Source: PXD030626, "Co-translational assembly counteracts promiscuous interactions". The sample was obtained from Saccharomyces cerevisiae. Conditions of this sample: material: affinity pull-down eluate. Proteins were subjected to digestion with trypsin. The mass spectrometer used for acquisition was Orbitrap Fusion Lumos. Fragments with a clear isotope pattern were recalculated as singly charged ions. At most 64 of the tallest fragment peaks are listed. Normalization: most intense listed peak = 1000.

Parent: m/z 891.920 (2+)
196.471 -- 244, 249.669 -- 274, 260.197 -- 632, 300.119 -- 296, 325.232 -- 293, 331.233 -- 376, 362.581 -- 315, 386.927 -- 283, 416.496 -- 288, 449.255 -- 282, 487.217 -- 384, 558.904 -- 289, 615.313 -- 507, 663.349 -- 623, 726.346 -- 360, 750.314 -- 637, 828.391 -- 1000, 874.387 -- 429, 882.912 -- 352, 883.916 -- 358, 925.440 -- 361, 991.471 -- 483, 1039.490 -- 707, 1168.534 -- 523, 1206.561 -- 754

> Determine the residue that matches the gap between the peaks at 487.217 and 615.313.
The residue mass of lysine (K) is 128.095, which matches the gap of 128.096.

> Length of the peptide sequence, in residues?
Peptide length = 15 residues.

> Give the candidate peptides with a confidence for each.
KDNEKENFDSNMAIK, confident

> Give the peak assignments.
y_9 at 1039.490 | y_2 at 260.197 | y_6 at 663.349 | y_10 at 1168.534 | b_5 at 615.313 | b_4 at 487.217 | y_3 at 331.233 | y_8 at 925.440 | b_6-H2O at 726.346 | precursor-H2O^2 at 882.912

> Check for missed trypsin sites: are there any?
2, after K1 and K5.

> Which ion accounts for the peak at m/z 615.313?
Ion: b_5. m/z: 615.313. Corresponds to the first 5 residues (KDNEK), charge 1+.

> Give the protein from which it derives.
Nucleoporin NUP159 (NUP159, P40477), residues 1020 to 1034.